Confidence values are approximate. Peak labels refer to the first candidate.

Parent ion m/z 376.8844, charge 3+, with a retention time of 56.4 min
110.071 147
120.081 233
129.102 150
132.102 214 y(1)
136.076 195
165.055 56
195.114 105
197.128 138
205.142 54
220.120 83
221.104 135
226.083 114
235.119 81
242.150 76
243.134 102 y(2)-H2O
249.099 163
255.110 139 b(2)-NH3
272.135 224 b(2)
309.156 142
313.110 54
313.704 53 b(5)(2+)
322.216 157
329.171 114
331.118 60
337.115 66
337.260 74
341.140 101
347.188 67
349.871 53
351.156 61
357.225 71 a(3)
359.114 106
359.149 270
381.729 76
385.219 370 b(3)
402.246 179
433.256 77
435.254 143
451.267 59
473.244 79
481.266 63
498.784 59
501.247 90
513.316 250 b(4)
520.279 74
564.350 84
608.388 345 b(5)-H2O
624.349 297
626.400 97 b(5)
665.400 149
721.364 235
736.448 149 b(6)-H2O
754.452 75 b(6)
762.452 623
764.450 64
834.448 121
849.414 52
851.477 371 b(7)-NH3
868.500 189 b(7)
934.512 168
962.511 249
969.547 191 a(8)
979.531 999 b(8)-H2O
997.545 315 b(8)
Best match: DRLKLQNEL
Confidence: 99%
Chemical formula: C48H85N15O16 | Calculated monoisotopic mass: 1127.6299 Da | Precursor mass error: +1.3 ppm | Share of listed intensity explained: 41% | Taxon: Homo sapiens
Probable co-eluting peptide: TQHPTLRLY, charge 3, m/z 376.88; its peaks: y(3) 451.267, y(4) 564.350, y(5) 665.400, y(6) 762.452

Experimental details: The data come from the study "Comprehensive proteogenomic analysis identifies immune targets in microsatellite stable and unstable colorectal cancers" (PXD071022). The sample derives from Homo sapiens. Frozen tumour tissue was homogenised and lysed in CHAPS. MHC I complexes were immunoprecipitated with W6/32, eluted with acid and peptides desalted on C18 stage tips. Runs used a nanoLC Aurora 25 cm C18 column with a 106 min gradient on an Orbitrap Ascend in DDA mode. Undigested sample; no protease applied. Note that the instrument was Orbitrap Ascend.